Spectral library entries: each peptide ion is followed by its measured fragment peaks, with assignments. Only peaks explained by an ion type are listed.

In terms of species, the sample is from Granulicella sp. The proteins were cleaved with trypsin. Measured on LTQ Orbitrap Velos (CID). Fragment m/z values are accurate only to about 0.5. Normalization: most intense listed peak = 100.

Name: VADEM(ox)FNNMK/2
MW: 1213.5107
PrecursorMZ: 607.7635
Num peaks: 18
278.0 19 y2
286.1 23 b3
392.2 29 y3
506.2 51 y4
522.6 47 y8++
549.4 23 y9-H2O++
558.4 44 y9++
562.3 35 b5
599.0 100 precursor-H2O++
653.3 83 y5
800.4 72 y6
801.4 22 y6 isotope
929.3 29 y7
1044.4 84 y8
1045.4 56 y8 isotope
1068.4 25 b9
1069.4 16 b9 isotope
1115.5 19 y9
Confidence: very strong, 99%